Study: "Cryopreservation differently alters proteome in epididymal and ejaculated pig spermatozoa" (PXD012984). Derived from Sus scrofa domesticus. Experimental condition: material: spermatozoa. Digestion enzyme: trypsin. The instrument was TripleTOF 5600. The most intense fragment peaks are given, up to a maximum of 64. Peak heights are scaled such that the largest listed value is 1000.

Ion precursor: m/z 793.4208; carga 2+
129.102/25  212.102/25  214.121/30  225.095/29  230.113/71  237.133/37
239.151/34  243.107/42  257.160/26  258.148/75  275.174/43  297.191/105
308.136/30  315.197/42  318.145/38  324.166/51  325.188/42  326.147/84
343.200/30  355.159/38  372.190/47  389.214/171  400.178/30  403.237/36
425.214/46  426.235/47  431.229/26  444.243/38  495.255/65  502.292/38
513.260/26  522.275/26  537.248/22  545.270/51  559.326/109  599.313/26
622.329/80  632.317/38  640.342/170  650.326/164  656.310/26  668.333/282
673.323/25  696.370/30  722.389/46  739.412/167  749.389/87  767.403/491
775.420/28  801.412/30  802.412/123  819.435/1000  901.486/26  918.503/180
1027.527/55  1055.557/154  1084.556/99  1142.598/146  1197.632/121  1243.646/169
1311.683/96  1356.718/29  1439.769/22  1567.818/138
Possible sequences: {"AGTITSHVPYGINQK": "high, 99%"}
PTMs: none | Formula: C70H112N20O22 | Theoretical neutral mass: 1584.8260 Da | Error: +0.7 ppm | Cleavages seen: 11 of 14 | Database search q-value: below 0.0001
Annotation: y2 (275.174), y3 (389.214), y4 (502.292), y5 (559.326), y6 (722.389), y7 (819.435), y8 (918.503), y9 (1055.557), y10 (1142.598), y11 (1243.646), y11^2 (622.329), y12 (1356.718), b3 (230.113), b4 (343.200), b5 (444.243), b7 (668.333), b8 (767.403), b10 (1027.527), b11 (1084.556), b12 (1197.632), b12^2 (599.313), b13 (1311.683), y1-18 (129.102), y2-18 (257.160), y2-17 (258.148), y3-17 (372.190), y7-17 (802.412), y8-17 (901.486), y13-18 (1439.769), b3-18 (212.102), b4-18 (325.188), b5-18 (426.235), b6-18 (513.260), b7-18 (650.326), b8-18 (749.389), a7 (640.342), a8 (739.412), internal-HV (237.133), internal-NQ (243.107), internal-TSH-18 (308.136), internal-PYG (318.145), internal-SHV (324.166), internal-TSH (326.147), internal-TSHV (425.214), internal-PYGI (431.229), internal-PYGIN (545.270)